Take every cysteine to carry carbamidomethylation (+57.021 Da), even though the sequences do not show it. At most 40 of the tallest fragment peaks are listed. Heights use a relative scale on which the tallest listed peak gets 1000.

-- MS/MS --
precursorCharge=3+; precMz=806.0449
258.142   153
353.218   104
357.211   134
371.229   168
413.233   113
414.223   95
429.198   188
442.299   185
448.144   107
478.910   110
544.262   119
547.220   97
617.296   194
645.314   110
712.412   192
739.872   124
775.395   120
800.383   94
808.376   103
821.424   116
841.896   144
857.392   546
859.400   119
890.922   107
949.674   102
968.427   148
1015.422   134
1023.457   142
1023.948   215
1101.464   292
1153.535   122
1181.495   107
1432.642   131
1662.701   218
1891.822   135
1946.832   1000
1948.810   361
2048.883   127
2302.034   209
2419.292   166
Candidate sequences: {"IGSIVGEVCATDLDEPDTMHTR": "strong"}
Mods: only the fixed ones
Precursor mass error: +3.4 ppm
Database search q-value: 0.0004
From protein: Desmocollin-2 (Dsc2, P55292)
Taxon: Mus musculus
Ions assigned:
413.23	y3
544.26	y4
645.31	y5
857.39	y7
429.20	y7²⁺
1101.46	y9
1946.83	y17
1023.46	y18²⁺
258.14	b3
371.23	b4
968.43	y8-H2O
353.22	b4-H2O
357.21	internal GSIV

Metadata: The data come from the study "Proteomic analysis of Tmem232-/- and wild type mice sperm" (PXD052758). Sample species: Mus musculus. Sample details: material: sperm from caudal epididymis; time: 8 weeks old; multiplexed genotypes: Tmem232 knockout and wild type. Enzymatic digestion was performed using trypsin. Recorded on timsTOF Pro. Processing: isotope clusters collapsed and converted to charge 1; other peaks left as measured.